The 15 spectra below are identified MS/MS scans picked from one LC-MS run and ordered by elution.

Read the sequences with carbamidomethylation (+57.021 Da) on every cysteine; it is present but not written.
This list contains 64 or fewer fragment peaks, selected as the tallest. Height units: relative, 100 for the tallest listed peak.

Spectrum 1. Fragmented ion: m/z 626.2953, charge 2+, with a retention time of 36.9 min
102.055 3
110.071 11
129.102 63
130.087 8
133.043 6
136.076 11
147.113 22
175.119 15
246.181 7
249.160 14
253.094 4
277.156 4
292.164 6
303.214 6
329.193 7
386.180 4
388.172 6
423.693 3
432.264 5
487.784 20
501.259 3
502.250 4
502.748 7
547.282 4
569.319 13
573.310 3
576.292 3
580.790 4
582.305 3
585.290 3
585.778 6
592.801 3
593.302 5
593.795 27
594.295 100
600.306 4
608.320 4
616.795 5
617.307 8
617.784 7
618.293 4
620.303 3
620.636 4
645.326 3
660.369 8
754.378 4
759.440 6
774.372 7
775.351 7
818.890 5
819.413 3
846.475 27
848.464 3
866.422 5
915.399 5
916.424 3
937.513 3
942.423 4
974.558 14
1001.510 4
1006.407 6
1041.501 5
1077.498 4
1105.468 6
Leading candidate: RNDEIM[Oxidation]ACVK
Posterior probability: 90%
Intensity explained: 43%; Bond coverage: 5 of 9; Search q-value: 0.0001
Labelled peaks: 102.055 -> Imm-E, 129.102 -> y1-18, 130.087 -> y1-17, 133.043 -> Imm-C(cam), 147.113 -> y1, 246.181 -> y2, 386.180 -> b3, 388.172 -> b6^2+, 423.693 -> b7^2+, 594.295 -> precursor-64^2+, 617.784 -> precursor-17^2+, 775.351 -> b6, 866.422 -> y7, 1006.407 -> b8, 1105.468 -> b9

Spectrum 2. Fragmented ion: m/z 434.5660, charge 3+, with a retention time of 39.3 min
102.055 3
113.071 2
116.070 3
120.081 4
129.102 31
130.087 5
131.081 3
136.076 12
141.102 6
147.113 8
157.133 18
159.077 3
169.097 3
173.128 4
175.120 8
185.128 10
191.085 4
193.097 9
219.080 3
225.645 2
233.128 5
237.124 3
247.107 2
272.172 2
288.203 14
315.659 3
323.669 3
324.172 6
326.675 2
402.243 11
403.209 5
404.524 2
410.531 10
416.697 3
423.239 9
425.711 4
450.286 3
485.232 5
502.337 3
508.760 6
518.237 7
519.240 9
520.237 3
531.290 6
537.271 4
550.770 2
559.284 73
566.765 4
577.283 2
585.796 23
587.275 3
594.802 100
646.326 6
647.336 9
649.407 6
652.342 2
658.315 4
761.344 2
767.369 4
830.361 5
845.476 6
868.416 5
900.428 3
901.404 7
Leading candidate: IATVRDDNELR
Posterior probability: 99%
Intensity explained: 50%; Bond coverage: 7 of 10; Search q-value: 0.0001
Labelled peaks: 102.055 -> Imm-E, 157.133 -> a2, 175.120 -> y1, 185.128 -> b2, 288.203 -> y2, 508.760 -> y8^2+, 531.290 -> y4, 550.770 -> y9-17^2+, 559.284 -> y9^2+, 585.796 -> y10-18^2+, 594.802 -> y10^2+, 761.344 -> y6, 868.416 -> b8-17

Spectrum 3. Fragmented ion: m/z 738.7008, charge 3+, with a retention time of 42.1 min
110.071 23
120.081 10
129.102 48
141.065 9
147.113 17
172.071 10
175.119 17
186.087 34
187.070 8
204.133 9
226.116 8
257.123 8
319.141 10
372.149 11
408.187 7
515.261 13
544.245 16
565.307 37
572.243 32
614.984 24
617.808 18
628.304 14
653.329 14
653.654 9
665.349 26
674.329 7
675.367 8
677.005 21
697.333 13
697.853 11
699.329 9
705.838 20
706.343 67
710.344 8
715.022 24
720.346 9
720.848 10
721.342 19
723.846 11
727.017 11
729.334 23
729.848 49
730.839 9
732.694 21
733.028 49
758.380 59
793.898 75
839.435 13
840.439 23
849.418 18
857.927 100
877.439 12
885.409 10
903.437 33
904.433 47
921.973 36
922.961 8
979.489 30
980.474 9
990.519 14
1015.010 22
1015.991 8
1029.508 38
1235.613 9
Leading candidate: ANADKQAGEAEARSEAAVQAAR
Posterior probability: 90%
Intensity explained: 45%; Bond coverage: 10 of 21; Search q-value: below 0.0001
Labelled peaks: 175.119 -> y1, 186.087 -> b2, 187.070 -> internal AD, 257.123 -> b3, 372.149 -> b4, 565.307 -> y11^2+, 628.304 -> b6, 653.329 -> y19^3+, 665.349 -> y13^2+, 677.005 -> y20^3+, 715.022 -> y21^3+, 732.694 -> precursor-18^3+, 733.028 -> precursor-17^3+, 758.380 -> y15^2+, 793.898 -> y16^2+, 849.418 -> y17-17^2+, 857.927 -> y17^2+, 885.409 -> b9, 921.973 -> y18^2+, 979.489 -> y19^2+, 1015.010 -> y20^2+

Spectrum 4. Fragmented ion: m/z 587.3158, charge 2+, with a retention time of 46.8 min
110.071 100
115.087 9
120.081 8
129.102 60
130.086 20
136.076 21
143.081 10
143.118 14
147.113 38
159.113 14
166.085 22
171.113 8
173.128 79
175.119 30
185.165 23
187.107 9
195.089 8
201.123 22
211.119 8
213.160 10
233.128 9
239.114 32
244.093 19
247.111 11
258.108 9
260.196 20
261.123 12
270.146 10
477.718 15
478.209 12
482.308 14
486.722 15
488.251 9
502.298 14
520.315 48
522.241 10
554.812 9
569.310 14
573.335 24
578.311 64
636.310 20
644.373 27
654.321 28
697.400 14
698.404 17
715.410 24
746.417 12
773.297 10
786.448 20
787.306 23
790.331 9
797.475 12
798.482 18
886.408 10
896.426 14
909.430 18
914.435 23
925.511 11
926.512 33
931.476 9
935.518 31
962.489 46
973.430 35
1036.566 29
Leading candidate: HTSNTLPYLK
Posterior probability: 99%
Intensity explained: 41%; Bond coverage: 5 of 9; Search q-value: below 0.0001
Labelled peaks: 110.071 -> Imm-H, 129.102 -> y1-18, 130.086 -> y1-17, 136.076 -> Imm-Y, 147.113 -> y1, 211.119 -> a2, 239.114 -> b2, 260.196 -> y2, 502.298 -> y4-18, 520.315 -> y4, 578.311 -> precursor-18^2+, 636.310 -> b6-18, 654.321 -> b6, 896.426 -> b8-18, 914.435 -> b8, 935.518 -> y8, 1036.566 -> y9

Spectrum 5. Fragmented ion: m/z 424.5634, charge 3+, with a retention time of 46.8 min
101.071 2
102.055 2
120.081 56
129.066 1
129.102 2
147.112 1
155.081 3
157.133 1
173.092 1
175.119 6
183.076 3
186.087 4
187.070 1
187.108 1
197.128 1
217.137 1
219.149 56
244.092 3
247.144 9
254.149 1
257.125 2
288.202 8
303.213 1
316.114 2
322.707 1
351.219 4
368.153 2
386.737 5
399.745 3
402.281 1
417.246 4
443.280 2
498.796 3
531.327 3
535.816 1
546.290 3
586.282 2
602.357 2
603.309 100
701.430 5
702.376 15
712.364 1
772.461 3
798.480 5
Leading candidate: VDQMPVLEGKR
Posterior probability: 90%
Intensity explained: 9%; Bond coverage: 5 of 10; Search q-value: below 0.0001
Labelled peaks: 101.071 -> Imm-Q, 102.055 -> Imm-E, 175.119 -> y1, 187.108 -> a2, 303.213 -> y2, 351.219 -> y6^2+, 399.745 -> y7^2+, 602.357 -> y5, 701.430 -> y6, 798.480 -> y7
Further peaks fit a co-eluting peptide: FVGEEIR, charge 2, m/z 425.23; its peaks: 247.144 -> b2, 288.202 -> y2, 417.246 -> y3, 546.290 -> y4, 603.309 -> y5, 702.376 -> y6

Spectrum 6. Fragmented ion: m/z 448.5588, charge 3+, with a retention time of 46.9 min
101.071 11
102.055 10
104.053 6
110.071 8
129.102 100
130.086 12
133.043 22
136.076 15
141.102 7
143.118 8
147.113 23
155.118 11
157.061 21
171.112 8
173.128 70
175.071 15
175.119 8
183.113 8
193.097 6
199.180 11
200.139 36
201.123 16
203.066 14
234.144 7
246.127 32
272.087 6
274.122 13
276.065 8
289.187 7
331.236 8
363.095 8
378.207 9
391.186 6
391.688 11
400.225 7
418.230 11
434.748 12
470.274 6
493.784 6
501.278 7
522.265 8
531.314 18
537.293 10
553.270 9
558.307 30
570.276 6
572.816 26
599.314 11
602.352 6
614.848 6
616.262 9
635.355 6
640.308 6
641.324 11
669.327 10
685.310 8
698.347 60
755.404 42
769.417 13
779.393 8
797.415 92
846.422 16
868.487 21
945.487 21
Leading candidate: SDCIIGVEHVSK
Posterior probability: 99%
Intensity explained: 30%; Bond coverage: 8 of 11; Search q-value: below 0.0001; Protein: Spermidine/putrescine import ATP-binding protein PotA (potA, A0A412Y2C7); Position in protein: 4-15
Labelled peaks: 102.055 -> Imm-E, 110.071 -> Imm-H, 129.102 -> y1-18, 130.086 -> y1-17, 133.043 -> Imm-C(cam), 147.113 -> y1, 175.071 -> a2, 203.066 -> b2, 234.144 -> y2, 363.095 -> b3, 378.207 -> y7^2+, 434.748 -> y8^2+, 470.274 -> y4, 599.314 -> y5, 755.404 -> y7, 868.487 -> y8
Further peaks fit a co-eluting peptide: TVAKVDEAAEALK, charge 3, m/z 448.92; its peaks: 201.123 -> b2, 331.236 -> y3, 531.314 -> y5, 602.352 -> y6, 846.422 -> y8, 945.487 -> y9

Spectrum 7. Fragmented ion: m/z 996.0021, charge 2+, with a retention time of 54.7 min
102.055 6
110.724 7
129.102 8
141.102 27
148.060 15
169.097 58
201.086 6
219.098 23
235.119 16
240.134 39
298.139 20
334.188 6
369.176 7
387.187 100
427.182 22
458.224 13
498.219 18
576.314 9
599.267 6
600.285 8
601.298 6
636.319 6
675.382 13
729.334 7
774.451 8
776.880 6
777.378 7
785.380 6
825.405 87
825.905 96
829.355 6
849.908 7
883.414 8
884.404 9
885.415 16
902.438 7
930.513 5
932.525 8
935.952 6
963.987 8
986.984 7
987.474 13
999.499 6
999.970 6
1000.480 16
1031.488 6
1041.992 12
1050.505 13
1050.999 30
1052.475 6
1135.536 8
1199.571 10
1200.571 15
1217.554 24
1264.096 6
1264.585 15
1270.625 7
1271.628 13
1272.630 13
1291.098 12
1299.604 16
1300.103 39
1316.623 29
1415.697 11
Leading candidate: ILDPHVVGEEHYEVAQR
Posterior probability: 90%
Intensity explained: 32%; Bond coverage: 6 of 16; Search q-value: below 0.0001; Protein: ATP synthase subunit beta (atpD, A0A414L9H7); Position in protein: 384-400
Labelled peaks: 102.055 -> Imm-E, 334.188 -> internal PHV, 576.314 -> b5, 675.382 -> b6, 774.451 -> b7, 776.880 -> y13^2+, 777.378 -> y13^2+ 13C, 825.405 -> y14^2+, 825.905 -> y14^2+ 13C, 885.415 -> y7-17, 1031.488 -> y8, 1217.554 -> y10, 1299.604 -> y11-17, 1316.623 -> y11, 1415.697 -> y12
Further peaks fit a co-eluting peptide: KAAEEAEKAAAEAPAEEATETPAEEAPAAE, charge 3, m/z 994.79; its peaks: 148.060 -> y1, 219.098 -> y2, 387.187 -> y4, 458.224 -> y5, 884.404 -> y9, 1270.625 -> b13

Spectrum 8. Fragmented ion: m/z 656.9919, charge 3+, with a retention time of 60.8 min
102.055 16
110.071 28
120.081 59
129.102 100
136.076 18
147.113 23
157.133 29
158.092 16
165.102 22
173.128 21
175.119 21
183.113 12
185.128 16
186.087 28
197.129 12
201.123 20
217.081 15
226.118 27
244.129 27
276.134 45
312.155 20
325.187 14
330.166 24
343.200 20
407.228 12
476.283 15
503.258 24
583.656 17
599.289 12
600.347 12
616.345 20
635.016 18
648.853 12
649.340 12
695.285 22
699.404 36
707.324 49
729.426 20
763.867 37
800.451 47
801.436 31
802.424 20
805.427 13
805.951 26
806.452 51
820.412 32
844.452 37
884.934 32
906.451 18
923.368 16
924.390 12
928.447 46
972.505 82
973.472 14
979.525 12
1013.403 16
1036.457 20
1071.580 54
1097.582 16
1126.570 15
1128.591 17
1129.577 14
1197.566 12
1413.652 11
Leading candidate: ISELLSEYQTMNKEQR
Posterior probability: 99%
Intensity explained: 26%; Bond coverage: 8 of 15; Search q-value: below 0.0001; Protein: Helicase (DW075_01160, A0A415G1F4); Position in protein: 1064-1079
Labelled peaks: 102.055 -> Imm-E, 136.076 -> Imm-Y, 158.092 -> y1-17, 173.128 -> a2, 175.119 -> y1, 183.113 -> b2-18, 201.123 -> b2, 312.155 -> b3-18, 330.166 -> b3, 599.289 -> y9^2+, 707.324 -> y11^2+, 763.867 -> y12^2+, 820.412 -> y13^2+, 884.934 -> y14^2+, 906.451 -> y7, 928.447 -> y15^2+, 1197.566 -> y9, 1413.652 -> y11
Further peaks fit a co-eluting peptide: DKVQDLLEQAR, charge 2, m/z 657.86; its peaks: 244.129 -> b2, 343.200 -> b3, 503.258 -> y4, 616.345 -> y5, 729.426 -> y6, 844.452 -> y7, 972.505 -> y8, 1071.580 -> y9

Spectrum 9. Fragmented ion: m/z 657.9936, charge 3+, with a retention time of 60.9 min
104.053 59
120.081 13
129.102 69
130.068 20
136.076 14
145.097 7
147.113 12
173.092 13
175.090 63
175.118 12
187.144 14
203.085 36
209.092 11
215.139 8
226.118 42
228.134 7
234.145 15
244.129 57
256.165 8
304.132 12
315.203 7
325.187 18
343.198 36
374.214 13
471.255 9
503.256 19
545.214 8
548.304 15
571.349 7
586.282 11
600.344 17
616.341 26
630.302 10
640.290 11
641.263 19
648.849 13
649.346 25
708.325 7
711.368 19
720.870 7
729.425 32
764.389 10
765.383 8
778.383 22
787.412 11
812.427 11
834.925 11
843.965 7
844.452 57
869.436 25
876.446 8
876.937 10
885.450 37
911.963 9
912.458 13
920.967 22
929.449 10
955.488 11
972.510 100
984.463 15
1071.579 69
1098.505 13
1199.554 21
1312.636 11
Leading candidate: MATIDKLTNDGTYSNLSK
Posterior probability: 99%
Intensity explained: 40%; Bond coverage: 14 of 17; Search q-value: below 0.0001
Labelled peaks: 104.053 -> Imm-M, 129.102 -> y1-18, 136.076 -> Imm-Y, 147.113 -> y1, 175.090 -> a2, 203.085 -> b2, 234.145 -> y2, 304.132 -> b3, 548.304 -> y5, 711.368 -> y6, 720.870 -> y13^2+, 778.383 -> y14^2+, 834.925 -> y15^2+, 869.436 -> y8, 876.446 -> y16-18^2+, 876.937 -> y16-17^2+, 885.450 -> y16^2+, 911.963 -> y17-18^2+, 912.458 -> y17-17^2+, 920.967 -> y17^2+, 984.463 -> y9, 1098.505 -> y10, 1199.554 -> y11, 1312.636 -> y12
Further peaks fit a co-eluting peptide: DKVQDLLEQAR, charge 2, m/z 657.86; its peaks: 175.118 -> y1, 244.129 -> b2, 343.198 -> b3, 374.214 -> y3, 471.255 -> b4, 503.256 -> y4, 586.282 -> b5, 616.341 -> y5, 729.425 -> y6, 844.452 -> y7, 972.510 -> y8, 1071.579 -> y9

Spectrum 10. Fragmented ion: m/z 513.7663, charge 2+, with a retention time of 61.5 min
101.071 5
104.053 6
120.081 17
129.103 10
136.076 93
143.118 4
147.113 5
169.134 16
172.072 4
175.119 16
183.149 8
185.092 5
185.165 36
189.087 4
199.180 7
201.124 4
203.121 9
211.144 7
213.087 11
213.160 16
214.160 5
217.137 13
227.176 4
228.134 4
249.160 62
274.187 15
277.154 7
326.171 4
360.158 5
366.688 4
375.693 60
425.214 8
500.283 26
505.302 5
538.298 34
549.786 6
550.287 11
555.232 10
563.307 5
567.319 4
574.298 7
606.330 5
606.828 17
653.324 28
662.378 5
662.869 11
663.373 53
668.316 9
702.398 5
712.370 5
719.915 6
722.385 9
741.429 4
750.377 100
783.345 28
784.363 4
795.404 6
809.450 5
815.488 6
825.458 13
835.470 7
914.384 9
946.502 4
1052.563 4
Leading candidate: YIPDLYSR
Posterior probability: 99%
Intensity explained: 48%; Bond coverage: 5 of 7; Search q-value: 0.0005
Labelled peaks: 136.076 -> Imm-Y, 175.119 -> y1, 183.149 -> internal IP-28, 185.092 -> internal PD-28, 211.144 -> internal IP, 213.087 -> internal PD, 249.160 -> a2, 277.154 -> b2, 326.171 -> internal IPD, 366.688 -> y6-18^2+, 375.693 -> y6^2+, 425.214 -> y3, 538.298 -> y4, 653.324 -> y5, 750.377 -> y6
Further peaks fit a co-eluting peptide: LMDIGCYR, charge 2, m/z 514.24; its peaks: 360.158 -> b3, 555.232 -> y4, 668.316 -> y5, 783.345 -> y6, 914.384 -> y7

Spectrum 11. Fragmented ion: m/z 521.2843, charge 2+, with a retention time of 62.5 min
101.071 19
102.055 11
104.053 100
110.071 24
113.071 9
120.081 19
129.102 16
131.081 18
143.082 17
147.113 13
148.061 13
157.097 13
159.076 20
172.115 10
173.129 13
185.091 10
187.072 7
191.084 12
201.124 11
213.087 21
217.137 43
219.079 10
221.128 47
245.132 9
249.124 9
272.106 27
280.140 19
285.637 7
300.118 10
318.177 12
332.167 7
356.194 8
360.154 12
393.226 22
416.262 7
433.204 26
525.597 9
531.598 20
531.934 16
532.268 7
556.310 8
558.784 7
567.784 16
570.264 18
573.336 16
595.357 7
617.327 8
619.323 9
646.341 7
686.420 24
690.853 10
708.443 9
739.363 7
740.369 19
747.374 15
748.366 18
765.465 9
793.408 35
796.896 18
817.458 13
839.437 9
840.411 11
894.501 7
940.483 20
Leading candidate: LRPDLLGEE
Posterior probability: 90%
Intensity explained: 5%; Bond coverage: 4 of 8; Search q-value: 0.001; Protein: tRNA (guanine-N(1)-)-methyltransferase (trmD, A0A412PE61); Position in protein: 218-226
Labelled peaks: 102.055 -> Imm-E, 148.061 -> y1, 595.357 -> b5, 708.443 -> b6, 765.465 -> b7, 894.501 -> b8
Further peaks fit a co-eluting peptide: AAHLPEQMIQNIAK, charge 3, m/z 521.95; its peaks: 143.082 -> b2, 147.113 -> y1, 280.140 -> b3, 393.226 -> b4, 573.336 -> y5, 619.323 -> b6, 686.420 -> y6, 817.458 -> y7

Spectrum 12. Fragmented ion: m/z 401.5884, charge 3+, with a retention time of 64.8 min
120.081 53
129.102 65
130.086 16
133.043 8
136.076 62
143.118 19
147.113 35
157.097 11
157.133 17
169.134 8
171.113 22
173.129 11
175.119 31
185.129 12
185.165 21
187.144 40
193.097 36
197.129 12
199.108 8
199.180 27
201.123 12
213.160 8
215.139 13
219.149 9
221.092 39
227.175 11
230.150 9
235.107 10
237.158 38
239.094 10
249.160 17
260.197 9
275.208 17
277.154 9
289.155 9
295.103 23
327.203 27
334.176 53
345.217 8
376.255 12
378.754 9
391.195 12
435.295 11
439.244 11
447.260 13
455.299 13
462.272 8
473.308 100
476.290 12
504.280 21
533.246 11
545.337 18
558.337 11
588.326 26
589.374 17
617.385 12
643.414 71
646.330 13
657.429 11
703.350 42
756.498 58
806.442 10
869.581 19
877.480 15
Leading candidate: IGYLLGLPTKK
Posterior probability: 99%
Intensity explained: 60%; Bond coverage: 9 of 10; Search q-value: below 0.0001
Labelled peaks: 129.102 -> y1-18, 130.086 -> y1-17, 136.076 -> Imm-Y, 143.118 -> a2, 147.113 -> y1, 171.113 -> b2, 193.097 -> internal GY-28, 199.108 -> internal PT, 199.180 -> internal LL-28, 221.092 -> internal GY, 227.175 -> internal LL, 230.150 -> internal TK, 237.158 -> y4^2+, 249.160 -> internal YL-28, 275.208 -> y2, 277.154 -> internal YL, 327.203 -> internal PTK, 334.176 -> b3, 376.255 -> y3, 378.754 -> y7^2+, 435.295 -> y8^2+, 447.260 -> b4, 455.299 -> y4-18, 473.308 -> y4, 545.337 -> y10^2+, 643.414 -> y6, 756.498 -> y7, 869.581 -> y8

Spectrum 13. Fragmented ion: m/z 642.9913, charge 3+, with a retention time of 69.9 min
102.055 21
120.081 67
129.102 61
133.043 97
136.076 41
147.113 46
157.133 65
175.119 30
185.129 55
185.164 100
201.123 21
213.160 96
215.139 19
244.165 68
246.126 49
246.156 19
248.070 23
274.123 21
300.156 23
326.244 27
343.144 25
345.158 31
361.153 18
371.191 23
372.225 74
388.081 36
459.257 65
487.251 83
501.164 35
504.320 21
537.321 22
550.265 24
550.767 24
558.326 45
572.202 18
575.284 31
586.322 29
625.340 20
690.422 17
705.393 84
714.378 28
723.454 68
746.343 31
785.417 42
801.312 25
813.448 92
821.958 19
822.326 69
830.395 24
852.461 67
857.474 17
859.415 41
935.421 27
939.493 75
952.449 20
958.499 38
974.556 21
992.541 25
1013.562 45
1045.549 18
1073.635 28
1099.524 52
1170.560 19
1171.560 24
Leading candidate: YRDSQDGISNTFSIVPK
Posterior probability: 90%
Intensity explained: 14%; Bond coverage: 4 of 16; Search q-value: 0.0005
Labelled peaks: 120.081 -> Imm-F, 129.102 -> y1-18, 136.076 -> Imm-Y, 147.113 -> y1, 244.165 -> y2, 690.422 -> y6, 935.421 -> b8, 992.541 -> y9
Further peaks fit a co-eluting peptide: LACSFFVSPGAK, charge 2, m/z 642.33; its peaks: 185.129 -> b2, 345.158 -> b3, 372.225 -> y4, 459.257 -> y5, 558.326 -> y6, 705.393 -> y7, 852.461 -> y8, 939.493 -> y9, 1099.524 -> y10, 1170.560 -> y11

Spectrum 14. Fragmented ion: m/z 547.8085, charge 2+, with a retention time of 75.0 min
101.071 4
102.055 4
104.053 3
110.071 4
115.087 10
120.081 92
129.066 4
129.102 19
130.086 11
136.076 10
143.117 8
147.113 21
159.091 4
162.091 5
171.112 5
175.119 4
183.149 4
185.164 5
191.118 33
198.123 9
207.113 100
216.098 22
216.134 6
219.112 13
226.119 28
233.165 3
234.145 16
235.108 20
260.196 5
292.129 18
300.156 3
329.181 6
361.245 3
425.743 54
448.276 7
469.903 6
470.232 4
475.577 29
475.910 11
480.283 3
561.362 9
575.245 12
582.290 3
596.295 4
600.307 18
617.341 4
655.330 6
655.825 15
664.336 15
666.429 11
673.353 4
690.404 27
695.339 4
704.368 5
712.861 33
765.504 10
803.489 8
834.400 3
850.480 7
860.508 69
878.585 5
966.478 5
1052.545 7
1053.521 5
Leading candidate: SFGIEISTIK
Posterior probability: 99%
Intensity explained: 48%; Bond coverage: 8 of 9; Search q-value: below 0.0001
Labelled peaks: 102.055 -> Imm-E, 120.081 -> Imm-F, 129.102 -> y1-18, 130.086 -> y1-17, 143.117 -> internal GI-28, 147.113 -> y1, 171.112 -> internal GI, 207.113 -> a2, 235.108 -> b2, 260.196 -> y2, 292.129 -> b3, 300.156 -> internal GIE, 361.245 -> y3, 448.276 -> y4, 561.362 -> y5, 690.404 -> y6, 803.489 -> y7, 860.508 -> y8

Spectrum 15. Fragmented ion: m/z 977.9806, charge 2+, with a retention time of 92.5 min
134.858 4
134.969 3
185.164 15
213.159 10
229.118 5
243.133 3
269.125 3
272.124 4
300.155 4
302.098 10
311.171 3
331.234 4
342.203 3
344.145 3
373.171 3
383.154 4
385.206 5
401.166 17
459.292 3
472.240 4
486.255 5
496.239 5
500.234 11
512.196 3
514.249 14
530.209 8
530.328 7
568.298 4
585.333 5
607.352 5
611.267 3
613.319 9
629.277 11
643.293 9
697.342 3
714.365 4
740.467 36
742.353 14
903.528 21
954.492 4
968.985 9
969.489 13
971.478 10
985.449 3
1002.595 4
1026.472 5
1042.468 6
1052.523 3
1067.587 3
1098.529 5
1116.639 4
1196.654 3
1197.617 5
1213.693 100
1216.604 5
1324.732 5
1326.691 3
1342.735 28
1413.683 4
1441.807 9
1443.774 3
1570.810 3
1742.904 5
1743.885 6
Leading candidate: EGLLESEVLDSSLYGSEK
Posterior probability: 90%
Intensity explained: 8%; Bond coverage: 5 of 17; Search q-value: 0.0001
Labelled peaks: 300.155 -> b3, 968.985 -> precursor-18^2+, 969.489 -> precursor-18^2+ 13C, 985.449 -> y9, 1098.529 -> y10, 1197.617 -> y11, 1413.683 -> y13
Further peaks fit a co-eluting peptide: IVGDEVEPNVYPIAQALK, charge 2, m/z 978.03; its peaks: 213.159 -> b2, 331.234 -> y3, 385.206 -> b4, 459.292 -> y4, 514.249 -> b5, 530.328 -> y5, 613.319 -> b6, 740.467 -> y7, 903.528 -> y8, 1002.595 -> y9, 1052.523 -> b10, 1116.639 -> y10, 1213.693 -> y11, 1342.735 -> y12, 1441.807 -> y13, 1742.904 -> y16

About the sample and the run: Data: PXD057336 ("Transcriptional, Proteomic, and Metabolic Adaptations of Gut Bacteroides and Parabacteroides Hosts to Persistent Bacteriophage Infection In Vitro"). Protease: trypsin. Setup: Orbitrap Exploris 480, HCD.